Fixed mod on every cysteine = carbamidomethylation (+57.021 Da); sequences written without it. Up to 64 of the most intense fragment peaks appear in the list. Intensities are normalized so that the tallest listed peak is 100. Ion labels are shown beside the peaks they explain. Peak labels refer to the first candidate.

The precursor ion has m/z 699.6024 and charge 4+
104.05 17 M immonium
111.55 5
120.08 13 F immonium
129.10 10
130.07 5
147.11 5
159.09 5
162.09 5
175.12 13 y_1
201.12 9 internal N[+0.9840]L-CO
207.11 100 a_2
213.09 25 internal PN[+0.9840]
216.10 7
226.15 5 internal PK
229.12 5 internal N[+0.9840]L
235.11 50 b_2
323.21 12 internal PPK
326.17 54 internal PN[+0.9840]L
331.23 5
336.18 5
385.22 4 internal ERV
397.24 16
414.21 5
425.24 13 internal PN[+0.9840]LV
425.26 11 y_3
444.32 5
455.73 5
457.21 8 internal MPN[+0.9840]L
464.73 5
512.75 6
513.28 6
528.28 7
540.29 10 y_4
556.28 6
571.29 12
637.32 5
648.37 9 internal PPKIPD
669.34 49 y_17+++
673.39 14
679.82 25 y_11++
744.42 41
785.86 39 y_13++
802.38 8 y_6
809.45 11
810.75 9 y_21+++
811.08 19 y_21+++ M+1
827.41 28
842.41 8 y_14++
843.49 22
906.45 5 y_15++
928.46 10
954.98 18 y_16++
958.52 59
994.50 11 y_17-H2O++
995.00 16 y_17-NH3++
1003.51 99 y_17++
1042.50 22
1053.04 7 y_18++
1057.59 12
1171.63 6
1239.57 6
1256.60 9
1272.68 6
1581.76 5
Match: SFMPN[+0.9840]LVPPKIPDGERVDFDDIHR, probability 0.65; SFMPNLVPPKIPDGERVDFDDIHR isolated at M+1, probability 0.30
The 1 Da shift has two readings: isotope or deamidation.
From protein: Troponin T, cardiac muscle (TNNT2, P45379)

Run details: Biological source: Homo sapiens. Recorded for this sample: material: right atrium biopsy; clinical group: mitral valve regurgitation; fraction: 9. The protease here was trypsin. Spectra from Q Exactive, fragmentation method HCD.